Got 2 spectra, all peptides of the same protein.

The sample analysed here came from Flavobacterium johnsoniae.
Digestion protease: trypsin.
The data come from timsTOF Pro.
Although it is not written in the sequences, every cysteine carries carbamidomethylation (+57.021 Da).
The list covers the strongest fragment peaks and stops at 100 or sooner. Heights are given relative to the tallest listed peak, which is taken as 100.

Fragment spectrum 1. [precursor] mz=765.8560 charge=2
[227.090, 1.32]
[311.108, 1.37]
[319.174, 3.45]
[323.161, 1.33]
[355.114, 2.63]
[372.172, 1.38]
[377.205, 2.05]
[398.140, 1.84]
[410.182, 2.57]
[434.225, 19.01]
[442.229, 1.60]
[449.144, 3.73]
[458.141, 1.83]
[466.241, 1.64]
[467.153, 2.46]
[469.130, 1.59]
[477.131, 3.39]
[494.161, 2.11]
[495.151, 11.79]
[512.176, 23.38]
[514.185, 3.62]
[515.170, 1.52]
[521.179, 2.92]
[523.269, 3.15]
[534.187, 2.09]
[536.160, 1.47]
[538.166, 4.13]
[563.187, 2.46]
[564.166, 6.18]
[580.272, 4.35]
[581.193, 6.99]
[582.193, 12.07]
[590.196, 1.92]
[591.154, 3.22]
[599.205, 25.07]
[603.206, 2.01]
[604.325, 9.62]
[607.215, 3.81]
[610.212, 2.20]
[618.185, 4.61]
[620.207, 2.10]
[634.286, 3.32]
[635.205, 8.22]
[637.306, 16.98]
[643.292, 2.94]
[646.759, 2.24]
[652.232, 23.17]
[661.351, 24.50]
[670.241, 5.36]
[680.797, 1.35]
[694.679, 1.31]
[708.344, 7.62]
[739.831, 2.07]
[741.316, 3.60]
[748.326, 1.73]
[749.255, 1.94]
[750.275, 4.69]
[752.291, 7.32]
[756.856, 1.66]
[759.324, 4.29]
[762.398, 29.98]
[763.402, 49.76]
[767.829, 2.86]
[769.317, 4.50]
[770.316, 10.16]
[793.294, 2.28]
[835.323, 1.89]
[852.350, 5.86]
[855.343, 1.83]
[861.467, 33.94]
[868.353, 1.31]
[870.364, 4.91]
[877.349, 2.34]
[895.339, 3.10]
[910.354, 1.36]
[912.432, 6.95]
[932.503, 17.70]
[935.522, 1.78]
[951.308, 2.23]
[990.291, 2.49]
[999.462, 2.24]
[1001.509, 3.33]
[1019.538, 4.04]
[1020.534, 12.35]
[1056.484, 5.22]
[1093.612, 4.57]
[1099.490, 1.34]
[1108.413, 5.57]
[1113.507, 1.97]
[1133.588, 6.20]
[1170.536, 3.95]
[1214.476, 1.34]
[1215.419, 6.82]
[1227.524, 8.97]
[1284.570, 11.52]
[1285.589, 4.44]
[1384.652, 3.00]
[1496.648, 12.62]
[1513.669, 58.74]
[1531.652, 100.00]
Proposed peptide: (-17.03)-QDGNNSAVTGGIGTEK, probability 0.99
Peak annotations: y_9 (861.467) | y_8 (762.398) | b_6 (599.205) | y_7 (661.351) | b_5 (512.176) | b_7-H2O (652.232) | y_4 (434.225) | y_10 (932.503) | b_5-NH3 (495.151) | y_6 (604.325) | b_8-NH3 (752.291) | b_6-H2O (581.193) | y_12 (1133.588) | b_9-H2O (852.350) | b_7 (670.241) | b_9 (870.364) | b_8 (769.317) | y_11 (1019.538) | a_8 (741.316) | b_5-H2O (494.161) | y_3 (377.205) | p-H2O^2 (756.856) | b_10-NH3 (910.354)

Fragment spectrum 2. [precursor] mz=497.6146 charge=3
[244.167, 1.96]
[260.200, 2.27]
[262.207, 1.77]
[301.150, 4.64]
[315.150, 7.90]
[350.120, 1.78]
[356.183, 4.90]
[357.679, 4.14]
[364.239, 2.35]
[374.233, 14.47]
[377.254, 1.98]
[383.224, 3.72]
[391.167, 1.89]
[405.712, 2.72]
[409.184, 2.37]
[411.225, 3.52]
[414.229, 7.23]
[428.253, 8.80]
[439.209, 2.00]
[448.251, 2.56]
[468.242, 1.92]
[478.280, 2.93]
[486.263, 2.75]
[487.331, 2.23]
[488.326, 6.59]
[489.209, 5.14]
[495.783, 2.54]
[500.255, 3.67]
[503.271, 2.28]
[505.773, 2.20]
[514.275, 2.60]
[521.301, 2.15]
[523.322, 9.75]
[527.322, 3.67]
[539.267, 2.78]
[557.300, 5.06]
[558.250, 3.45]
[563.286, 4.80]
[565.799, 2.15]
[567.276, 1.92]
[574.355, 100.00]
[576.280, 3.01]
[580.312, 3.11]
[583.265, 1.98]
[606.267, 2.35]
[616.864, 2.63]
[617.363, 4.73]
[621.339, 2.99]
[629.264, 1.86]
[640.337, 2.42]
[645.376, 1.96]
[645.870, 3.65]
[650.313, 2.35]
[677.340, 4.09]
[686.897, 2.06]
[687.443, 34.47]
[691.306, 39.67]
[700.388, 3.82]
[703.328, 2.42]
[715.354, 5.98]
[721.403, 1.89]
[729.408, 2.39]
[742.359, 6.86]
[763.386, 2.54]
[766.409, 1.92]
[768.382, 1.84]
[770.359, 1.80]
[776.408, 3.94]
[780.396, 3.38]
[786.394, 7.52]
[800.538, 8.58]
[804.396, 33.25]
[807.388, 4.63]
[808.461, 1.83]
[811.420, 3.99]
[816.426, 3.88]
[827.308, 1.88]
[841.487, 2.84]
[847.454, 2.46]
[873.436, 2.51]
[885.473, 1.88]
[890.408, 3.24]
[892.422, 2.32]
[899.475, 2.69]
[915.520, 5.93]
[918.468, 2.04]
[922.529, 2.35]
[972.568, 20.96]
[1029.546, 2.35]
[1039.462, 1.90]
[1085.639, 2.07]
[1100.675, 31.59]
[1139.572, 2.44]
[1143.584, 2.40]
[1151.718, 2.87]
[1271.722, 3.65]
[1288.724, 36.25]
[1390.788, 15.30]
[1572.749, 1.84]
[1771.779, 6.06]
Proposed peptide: TTGMKGDIISLNLK, probability 0.99
Peak annotations: y_5 (574.355) | b_7 (691.306) | y_12 (1288.724) | y_6 (687.443) | b_8 (804.396) | y_10 (1100.675) | y_9 (972.568) | y_3 (374.233) | internal ISLN (428.253) | y_7 (800.538) | b_8-H2O (786.394) | internal KGD (301.150) | y_12-NH3 (1271.722) | b_6 (576.280) | y_9-NH3^2 (478.280) | b_9-H2O (899.475) | y_2 (260.200) | y_4 (487.331) | y_4^2 (244.167) | b_4 (391.167)

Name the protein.
DUF3570 domain-containing protein (SAMN05444388_12510, A0A1M5W928).

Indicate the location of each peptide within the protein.
QDGNNSAVTGGIGTEK (46-61), TTGMKGDIISLNLK (377-390).

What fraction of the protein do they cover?
30 of 392 residues (8%).